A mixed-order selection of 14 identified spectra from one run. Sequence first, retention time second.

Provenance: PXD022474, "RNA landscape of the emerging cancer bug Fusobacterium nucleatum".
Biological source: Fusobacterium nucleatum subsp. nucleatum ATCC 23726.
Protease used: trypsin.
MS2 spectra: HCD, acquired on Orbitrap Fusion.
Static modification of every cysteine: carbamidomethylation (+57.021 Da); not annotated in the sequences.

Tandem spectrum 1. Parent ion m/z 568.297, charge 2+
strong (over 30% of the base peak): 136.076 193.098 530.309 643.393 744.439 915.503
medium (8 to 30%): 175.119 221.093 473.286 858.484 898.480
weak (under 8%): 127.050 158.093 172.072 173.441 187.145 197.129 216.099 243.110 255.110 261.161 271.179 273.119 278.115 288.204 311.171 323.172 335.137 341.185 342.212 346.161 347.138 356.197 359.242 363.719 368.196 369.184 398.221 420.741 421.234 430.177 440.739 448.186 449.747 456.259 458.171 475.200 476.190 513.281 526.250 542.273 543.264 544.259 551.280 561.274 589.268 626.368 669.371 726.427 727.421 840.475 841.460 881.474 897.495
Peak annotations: y1 = 175.119, y2 = 288.204, y3 = 359.242, y4 = 473.286, y5 = 530.309, y6 = 643.393, y7 = 744.439, y8 = 858.484, y9 = 915.503, b2 = 221.093, b3 = 278.115, y1-17 = 158.093, y2-17 = 271.179, y3-17 = 342.212, y4-17 = 456.259, y5-17 = 513.281, y6-17 = 626.368, y7-18 = 726.427, y7-17 = 727.421, y7-18^2 = 363.719, y8-18 = 840.475, y8-17 = 841.460, y8-18^2 = 420.741, y8-17^2 = 421.234, y9-18 = 897.495, y9-17 = 898.480, y9-17^2 = 449.747, b5-18 = 475.200, b6-17 = 589.268, a2 = 193.098, internal GN = 172.072, internal NT = 216.099, internal GNA = 243.110, internal GNT-18 = 255.110, internal GNT = 273.119, internal YGN = 335.137, internal LGNA = 356.197, imm. Y = 136.076
Possible identities: {"GYGNTLGNALR": "99%"}
RT (min): 25.3

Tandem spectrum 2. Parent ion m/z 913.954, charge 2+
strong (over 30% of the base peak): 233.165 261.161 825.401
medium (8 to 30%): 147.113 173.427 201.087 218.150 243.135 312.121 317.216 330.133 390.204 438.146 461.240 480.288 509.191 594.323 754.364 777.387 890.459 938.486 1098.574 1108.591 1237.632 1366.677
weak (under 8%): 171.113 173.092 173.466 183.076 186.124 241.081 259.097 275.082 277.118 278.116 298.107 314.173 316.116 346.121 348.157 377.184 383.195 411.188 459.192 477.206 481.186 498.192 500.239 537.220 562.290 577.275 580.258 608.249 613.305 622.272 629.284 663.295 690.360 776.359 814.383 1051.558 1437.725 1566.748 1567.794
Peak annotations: y1 = 147.113, y2 = 218.150, y3 = 317.216, y4 = 480.288, y5 = 594.323, y6 = 754.364, y7 = 825.401, y8 = 938.486, y9 = 1051.558, y10 = 1108.591, y11 = 1237.632, y12 = 1366.677, y13 = 1437.725, y14 = 1566.748, b2 = 261.161, b3 = 390.204, b4 = 461.240, b7 = 776.359, a2 = 233.165, internal GL = 171.113, internal EA-28 = 173.092, internal EA-18 = 183.076, internal EA = 201.087, internal IE = 243.135, internal CN = 275.082, internal NY = 278.116, internal EEG-18 = 298.107, internal EAE-18 = 312.121, internal IEA = 314.173, internal EEG = 316.116, internal EAE = 330.133, internal ACN = 346.121, internal NYV = 377.184, internal CNY = 438.146
Possible identities: {"FIEAEEGLLACNYVAK": "99%"}
RT (min): 31.2

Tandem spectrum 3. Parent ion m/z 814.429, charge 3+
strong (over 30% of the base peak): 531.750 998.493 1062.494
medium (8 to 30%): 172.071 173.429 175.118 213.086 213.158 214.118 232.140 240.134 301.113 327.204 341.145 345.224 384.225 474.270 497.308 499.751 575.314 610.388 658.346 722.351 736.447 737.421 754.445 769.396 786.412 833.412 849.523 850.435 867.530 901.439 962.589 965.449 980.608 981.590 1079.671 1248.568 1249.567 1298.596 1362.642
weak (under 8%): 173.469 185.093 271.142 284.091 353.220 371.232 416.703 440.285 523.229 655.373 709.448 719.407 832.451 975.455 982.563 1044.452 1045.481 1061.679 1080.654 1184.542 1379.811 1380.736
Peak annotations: y1 = 175.118, y2 = 232.140, y3 = 345.224, y4 = 474.270, y5 = 575.314, y6 = 722.351, y8 = 965.449, y9 = 1062.494, y9^2 = 531.750, y11 = 1248.568, b3 = 371.232, b6 = 655.373, b7 = 754.445, b8 = 867.530, b9 = 980.608, b10 = 1079.671, b13 = 1379.811, y7-64 = 786.412, y7-18^2 = 416.703, y8-64 = 901.439, y9-17 = 1045.481, y9-64^2 = 499.751, y9-17^2 = 523.229, y12-64 = 1298.596, y18-18^2 = 998.493, b2-18 = 240.134, b3-18 = 353.220, b7-18 = 736.447, b7-17 = 737.421, b8-18 = 849.523, b9-18 = 962.589, b10-18 = 1061.679, internal NG = 172.071, internal PD-28 = 185.093, internal PD = 213.086, internal VL = 213.158, internal NV = 214.118, internal VNG = 271.142, internal NGE = 301.113, internal LNV = 327.204, internal PDQ = 341.145, internal GLNV = 384.225, internal LNVL = 440.285, y11 iso1 = 1249.567
Possible identities: {"EKLGLNVLLVNGEPDQM[Oxidation]TEIGR": "99%"}
RT (min): 31.0

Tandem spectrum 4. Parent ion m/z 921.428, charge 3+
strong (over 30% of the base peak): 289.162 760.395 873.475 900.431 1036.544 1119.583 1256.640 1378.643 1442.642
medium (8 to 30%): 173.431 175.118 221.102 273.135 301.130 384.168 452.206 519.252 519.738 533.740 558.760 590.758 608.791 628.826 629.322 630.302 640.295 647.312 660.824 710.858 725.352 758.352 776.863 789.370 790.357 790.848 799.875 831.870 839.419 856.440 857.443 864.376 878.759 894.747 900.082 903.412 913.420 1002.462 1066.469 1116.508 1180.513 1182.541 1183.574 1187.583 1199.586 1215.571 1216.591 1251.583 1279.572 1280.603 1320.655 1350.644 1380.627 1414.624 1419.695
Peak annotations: y1 = 175.118, y2 = 289.162, y4 = 519.252, y5 = 647.312, y6 = 760.395, y7 = 873.475, y8 = 1036.544, y9 = 1183.574, y10 = 1320.655, y10^2 = 660.824, b6 = 789.370, b7 = 903.412, b7^2 = 452.206, b8 = 1066.469, b8^2 = 533.740, b9 = 1180.513, b9^2 = 590.758, b10 = 1279.572, b10^2 = 640.295, b11 = 1442.642, b12^2 = 790.357, y7-17 = 856.440, y9-64 = 1119.583, y10-64 = 1256.640, y10-64^2 = 628.826, b8-64 = 1002.462, b9-64 = 1116.508, b11-64 = 1378.643, a10 = 1251.583, internal YH-28 = 273.135, internal YH = 301.130, y10-64^2 iso1 = 629.322
Possible identities: {"M[Oxidation]QLREDNYNVYHM[Oxidation]YIIQTENR": "99%"}
RT (min): 25.8

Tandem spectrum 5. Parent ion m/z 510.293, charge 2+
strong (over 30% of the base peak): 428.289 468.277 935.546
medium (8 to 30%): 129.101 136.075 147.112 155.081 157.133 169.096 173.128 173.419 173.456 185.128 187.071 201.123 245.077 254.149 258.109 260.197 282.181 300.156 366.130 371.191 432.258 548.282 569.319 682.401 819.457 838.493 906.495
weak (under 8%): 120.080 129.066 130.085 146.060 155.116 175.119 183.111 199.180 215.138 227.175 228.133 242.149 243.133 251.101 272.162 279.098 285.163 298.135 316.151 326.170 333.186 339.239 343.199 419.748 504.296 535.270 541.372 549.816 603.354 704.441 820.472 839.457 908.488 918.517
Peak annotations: y1 = 147.112, y2 = 260.197, y4 = 428.289, y5 = 541.372, y6 = 704.441, y7 = 819.457, y8 = 906.495, b2 = 201.123, b3 = 316.151, y1-18 = 129.101, y1-17 = 130.085, b2-18 = 183.111, a2 = 173.128, internal LPA = 282.181, internal SDY = 366.130, imm. Y = 136.075
Possible identities: {"LSDYLPALK": "99%"}
RT (min): 29.6

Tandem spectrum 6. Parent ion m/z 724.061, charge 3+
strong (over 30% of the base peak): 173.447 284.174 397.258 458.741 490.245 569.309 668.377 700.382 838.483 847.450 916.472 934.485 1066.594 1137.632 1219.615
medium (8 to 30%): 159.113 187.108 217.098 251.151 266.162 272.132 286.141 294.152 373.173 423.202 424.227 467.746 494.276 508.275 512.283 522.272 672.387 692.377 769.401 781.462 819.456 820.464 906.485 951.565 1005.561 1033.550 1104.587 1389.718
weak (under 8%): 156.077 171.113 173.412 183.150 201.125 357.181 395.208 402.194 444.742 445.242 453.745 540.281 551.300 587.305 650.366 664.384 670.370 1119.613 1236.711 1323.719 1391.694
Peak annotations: y2 = 284.174, y3 = 397.258, y4 = 512.283, y5 = 569.309, y6 = 668.377, y7 = 781.462, y8 = 838.483, y9 = 951.565, y10 = 1066.594, y11 = 1137.632, y12 = 1236.711, y13 = 1323.719, b4 = 490.245, b5 = 587.305, b5^2 = 294.152, b6 = 700.382, b7 = 847.450, b7^2 = 424.227, b8 = 934.485, b8^2 = 467.746, b9 = 1033.550, b10 = 1104.587, b11 = 1219.615, b13 = 1389.718, y2-18 = 266.162, y4-18 = 494.276, y5-18 = 551.300, y6-18 = 650.366, y8-18 = 820.464, y11-18 = 1119.613, b8-18 = 916.472, b8-18^2 = 458.741, b9-18^2 = 508.275, a6 = 672.387, a7 = 819.456, a8 = 906.485, a9 = 1005.561, internal SV-28 = 159.113, internal VA = 171.113, internal SV = 187.108, internal LH = 251.151, internal VAD = 286.141, internal ADLG = 357.181, internal SVAD = 373.173, internal GDLH = 423.202
Possible identities: {"DRFAPIFSVADLGIVGDLHK": "99%"}
RT (min): 35.7

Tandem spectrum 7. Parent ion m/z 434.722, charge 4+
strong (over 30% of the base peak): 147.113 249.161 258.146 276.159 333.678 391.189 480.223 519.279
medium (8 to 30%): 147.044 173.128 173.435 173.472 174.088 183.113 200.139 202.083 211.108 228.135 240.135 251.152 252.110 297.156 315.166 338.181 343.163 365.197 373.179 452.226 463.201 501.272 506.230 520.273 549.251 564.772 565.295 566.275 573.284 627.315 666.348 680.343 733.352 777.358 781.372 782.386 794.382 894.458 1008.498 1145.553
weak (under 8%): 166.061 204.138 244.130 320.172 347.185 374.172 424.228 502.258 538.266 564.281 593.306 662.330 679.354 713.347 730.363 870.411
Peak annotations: y1 = 147.113, y2 = 276.159, y3 = 391.189, y4 = 519.279, y5 = 666.348, y5^2 = 333.678, y6 = 781.372, y7 = 894.458, y8 = 1008.498, y9 = 1145.553, y9^2 = 573.284, y12^2 = 730.363, y2-18 = 258.146, y3-18 = 373.179, y4-18 = 501.272, y4-17 = 502.258, y9-18^2 = 564.281, y9-17^2 = 564.772, b3-17 = 374.172, a2 = 249.161, internal NS-28 = 174.088, internal IN-28 = 200.139, internal NS = 202.083, internal IN = 228.135, internal KD = 244.130, internal IH = 251.152, internal HN = 252.110, internal INS-18 = 297.156, internal INS = 315.166, internal SIH-18 = 320.172, internal SIH = 338.181, internal NLD = 343.163, internal IHN = 365.197, internal NSIH = 452.226, internal HNLD = 480.223
Possible identities: {"YINSIHNLDFKDEK": "99%"}
RT (min): 24.2

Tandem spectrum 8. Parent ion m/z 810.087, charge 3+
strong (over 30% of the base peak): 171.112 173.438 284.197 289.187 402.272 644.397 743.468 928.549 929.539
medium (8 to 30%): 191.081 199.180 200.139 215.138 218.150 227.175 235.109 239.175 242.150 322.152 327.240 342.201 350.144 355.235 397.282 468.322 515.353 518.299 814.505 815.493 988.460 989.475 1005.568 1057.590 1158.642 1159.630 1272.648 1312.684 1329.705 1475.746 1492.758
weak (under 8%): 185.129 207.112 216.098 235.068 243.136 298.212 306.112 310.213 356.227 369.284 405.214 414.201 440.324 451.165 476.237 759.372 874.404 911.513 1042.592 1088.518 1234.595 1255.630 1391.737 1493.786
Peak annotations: y2 = 218.150, y3 = 289.187, y4 = 402.272, y5 = 515.353, y6 = 644.397, y7 = 743.468, y8 = 814.505, y9 = 928.549, y10 = 1057.590, y11 = 1158.642, y13 = 1329.705, y14 = 1492.758, b2 = 171.112, b3 = 284.197, b4 = 397.282, b5 = 468.322, y2-18 = 200.139, y9-17 = 911.513, y13-17 = 1312.684, y14-17 = 1475.746, a4 = 369.284, a5 = 440.324, internal IA = 185.129, internal IL-28 = 199.180, internal AY-28 = 207.112, internal EI-28 = 215.138, internal NT = 216.098, internal IL = 227.175, internal AY = 235.109, internal EI = 243.136, internal LIA = 298.212, internal ASM[Oxidation] = 306.112, internal VEI = 342.201, internal ENAV = 414.201
Possible identities: {"GILIAYASM[Oxidation]YGNTENAVEILAAK": "99%"}
RT (min): 35.4

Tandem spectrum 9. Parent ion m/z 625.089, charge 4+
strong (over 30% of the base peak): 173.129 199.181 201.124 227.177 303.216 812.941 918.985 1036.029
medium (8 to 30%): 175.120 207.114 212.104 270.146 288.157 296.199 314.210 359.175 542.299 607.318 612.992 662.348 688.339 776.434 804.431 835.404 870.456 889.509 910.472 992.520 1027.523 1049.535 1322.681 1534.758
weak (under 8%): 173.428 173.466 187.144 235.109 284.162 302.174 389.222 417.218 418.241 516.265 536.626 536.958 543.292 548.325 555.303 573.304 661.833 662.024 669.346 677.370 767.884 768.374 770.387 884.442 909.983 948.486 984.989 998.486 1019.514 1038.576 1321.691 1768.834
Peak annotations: y1 = 175.120, y2 = 303.216, y3 = 418.241, y4 = 555.303, y5 = 669.346, y6 = 770.387, y7 = 884.442, y8 = 998.486, y11 = 1321.691, y13^2 = 812.941, y13^3 = 542.299, y14^2 = 870.456, y15^2 = 918.985, y15^3 = 612.992, y16^2 = 992.520, y16^3 = 662.024, y17^2 = 1036.029, b2 = 227.177, b3 = 314.210, y13-17^2 = 804.431, y15-18^2 = 909.983, y15-17^2 = 910.472, y17-17^2 = 1027.523, b3-18 = 296.199, a2 = 199.181, internal LS-28 = 173.129, internal LS = 201.124, internal SF-28 = 207.114, internal SF = 235.109, internal SLS-18 = 270.146, internal SLS = 288.157
Possible identities: {"LLSLSFPDFRPLINNTNHDKR": "99%"}
RT (min): 32.5

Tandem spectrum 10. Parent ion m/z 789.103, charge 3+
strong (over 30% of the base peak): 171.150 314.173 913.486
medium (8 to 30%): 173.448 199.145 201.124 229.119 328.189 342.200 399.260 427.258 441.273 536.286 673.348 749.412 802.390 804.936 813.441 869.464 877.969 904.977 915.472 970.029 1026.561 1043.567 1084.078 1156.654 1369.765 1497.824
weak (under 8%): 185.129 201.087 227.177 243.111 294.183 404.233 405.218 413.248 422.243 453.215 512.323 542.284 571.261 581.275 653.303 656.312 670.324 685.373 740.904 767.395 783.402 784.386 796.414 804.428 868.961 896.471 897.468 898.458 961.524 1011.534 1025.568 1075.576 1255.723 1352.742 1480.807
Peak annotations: y2 = 294.183, y3 = 422.243, y4 = 536.286, y5 = 673.348, y6 = 802.390, y7 = 915.472, y8 = 1043.567, y9 = 1156.654, y10 = 1255.723, y11 = 1369.765, y13 = 1497.824, y13^2 = 749.412, y14^2 = 813.441, y15^2 = 877.969, y16^2 = 913.486, y17^2 = 970.029, y19^2 = 1084.078, b2 = 199.145, b3 = 314.173, b4 = 427.258, y3-18 = 404.233, y3-17 = 405.218, y7-18 = 897.468, y11-17 = 1352.742, y13-17 = 1480.807, y13-17^2 = 740.904, y14-17^2 = 804.936, y15-18^2 = 868.961, y16-17^2 = 904.977, y17-17^2 = 961.524, y19-17^2 = 1075.576, a2 = 171.150, a4 = 399.260, internal IA = 185.129, internal AE = 201.087, internal DL-28 = 201.124, internal LI = 227.177, internal DL = 229.119, internal NQ = 243.111, internal VDL = 328.189, internal VDLI = 441.273, y15-18^2 iso1 = 869.464
Possible identities: {"VVDLIAEQGANVIKLEHNQFK": "99%"}
RT (min): 30.3

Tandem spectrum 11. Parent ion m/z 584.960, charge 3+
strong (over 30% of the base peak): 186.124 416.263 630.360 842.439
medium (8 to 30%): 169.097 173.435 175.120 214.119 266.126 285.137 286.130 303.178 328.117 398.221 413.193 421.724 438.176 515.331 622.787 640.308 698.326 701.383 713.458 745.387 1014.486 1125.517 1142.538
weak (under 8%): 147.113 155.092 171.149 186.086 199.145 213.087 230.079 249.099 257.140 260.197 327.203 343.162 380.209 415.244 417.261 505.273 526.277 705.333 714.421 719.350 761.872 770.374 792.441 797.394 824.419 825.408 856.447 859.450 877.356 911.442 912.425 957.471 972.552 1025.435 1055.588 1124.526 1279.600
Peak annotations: y1 = 175.120, y2 = 303.178, y3 = 416.263, y4 = 515.331, y5 = 630.360, y6 = 745.387, y7 = 842.439, y7^2 = 421.724, y8 = 957.471, y9 = 1014.486, y10 = 1142.538, y11 = 1279.600, y11^2 = 640.308, b2 = 214.119, b3 = 327.203, b8 = 911.442, y7-17 = 825.408, y10-18 = 1124.526, y10-17 = 1125.517, y12-17^2 = 705.333, y13-17^2 = 761.872, a2 = 186.124, internal QG = 186.086, internal DP = 213.087, internal FH-28 = 257.140, internal HQ = 266.126, internal FH = 285.137, internal DPD = 328.117, internal IFH = 398.221, internal FHQ = 413.193, internal HQGD = 438.176, internal IFHQ = 526.277
Possible identities: {"NVIFHQGDPDDVIQR": "99%"}
RT (min): 25.4

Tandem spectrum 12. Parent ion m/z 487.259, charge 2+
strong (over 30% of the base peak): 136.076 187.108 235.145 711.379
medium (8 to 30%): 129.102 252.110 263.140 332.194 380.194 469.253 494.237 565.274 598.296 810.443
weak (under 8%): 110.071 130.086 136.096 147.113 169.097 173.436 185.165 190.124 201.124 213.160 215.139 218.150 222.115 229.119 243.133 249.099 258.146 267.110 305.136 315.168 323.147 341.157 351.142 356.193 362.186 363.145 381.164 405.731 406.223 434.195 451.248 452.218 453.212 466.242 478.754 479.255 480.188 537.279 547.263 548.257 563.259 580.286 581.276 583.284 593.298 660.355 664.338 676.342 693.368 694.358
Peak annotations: y1 = 147.113, y2 = 218.150, y3 = 332.194, y4 = 469.253, y5 = 598.296, y6 = 711.379, y6^2 = 356.193, y7 = 810.443, y7^2 = 405.731, b2 = 263.140, y1-18 = 129.102, y1-17 = 130.086, y2-17 = 201.124, y3-17 = 315.168, y5-18 = 580.286, y6-18 = 693.368, y6-17 = 694.358, a2 = 235.145, internal VL-28 = 185.165, internal VL = 213.160, internal LE-28 = 215.139, internal LE = 243.133, internal EH-18 = 249.099, internal HN = 252.110, internal EH = 267.110, internal HNA = 323.147, internal LEH-18 = 362.186, internal LEH = 380.194, internal LEHN = 494.237, imm. H = 110.071, imm. Y = 136.076
Possible identities: {"YVLEHNAK": "99%"}
RT (min): 17.5

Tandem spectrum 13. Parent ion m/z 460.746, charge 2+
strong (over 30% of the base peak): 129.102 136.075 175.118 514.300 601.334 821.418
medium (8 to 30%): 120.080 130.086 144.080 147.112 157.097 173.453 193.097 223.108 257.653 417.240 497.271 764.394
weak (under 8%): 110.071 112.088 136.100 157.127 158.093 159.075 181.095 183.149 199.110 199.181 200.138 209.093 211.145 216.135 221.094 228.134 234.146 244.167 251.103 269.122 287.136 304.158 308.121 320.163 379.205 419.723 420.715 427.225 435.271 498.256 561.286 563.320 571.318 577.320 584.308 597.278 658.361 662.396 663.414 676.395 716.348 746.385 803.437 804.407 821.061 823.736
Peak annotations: y1 = 175.118, y2 = 304.158, y3 = 417.240, y4 = 514.300, y4^2 = 257.653, y5 = 601.334, y6 = 764.394, y7 = 821.418, b2 = 157.097, b3 = 320.163, b7 = 746.385, y1-17 = 158.093, y2-17 = 287.136, y4-17 = 497.271, y5-17 = 584.308, a2 = 129.102, internal PI-28 = 183.149, internal GY-28 = 193.097, internal PI = 211.145, internal GY = 221.094, internal YS-28 = 223.108, internal YS = 251.103, internal GYS = 308.121, imm. R-17 = 112.088, imm. Y = 136.075
Possible identities: {"VGYSPIER": "99%"}
RT (min): 22.7

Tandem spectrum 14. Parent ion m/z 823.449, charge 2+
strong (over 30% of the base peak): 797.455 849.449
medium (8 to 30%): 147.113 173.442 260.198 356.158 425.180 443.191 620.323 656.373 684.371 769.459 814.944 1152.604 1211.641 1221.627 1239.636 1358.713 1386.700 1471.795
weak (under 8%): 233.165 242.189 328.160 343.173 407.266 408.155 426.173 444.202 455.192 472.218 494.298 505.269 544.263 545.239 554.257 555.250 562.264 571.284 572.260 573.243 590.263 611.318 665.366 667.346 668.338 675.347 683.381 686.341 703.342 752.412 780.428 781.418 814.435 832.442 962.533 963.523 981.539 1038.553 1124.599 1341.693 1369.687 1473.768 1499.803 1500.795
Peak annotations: y1 = 147.113, y2 = 260.198, y3 = 407.266, y4 = 494.298, y6 = 665.366, y8 = 849.449, y9 = 962.533, b3 = 343.173, b4 = 472.218, b5 = 571.284, b6 = 684.371, b7 = 797.455, b9 = 981.539, b10 = 1038.553, b11 = 1152.604, b12 = 1239.636, b12^2 = 620.323, b13 = 1386.700, b14 = 1499.803, y2-18 = 242.189, y14-18 = 1471.795, b4-17 = 455.192, b5-17 = 554.257, b6-17 = 667.346, b7-17 = 780.428, b9-18 = 963.523, b12-18 = 1221.627, b12-18^2 = 611.318, b13-17 = 1369.687, a6 = 656.373, a7 = 769.459, a12 = 1211.641, a13 = 1358.713, precursor-17^2 = 814.944, internal PSGN = 356.158, internal PSGNS = 443.191, internal PSGNSF = 590.263, b14 iso1 = 1500.795
Possible identities: {"RGEEVIIPSGNSFIK": "99%"}
RT (min): 28.0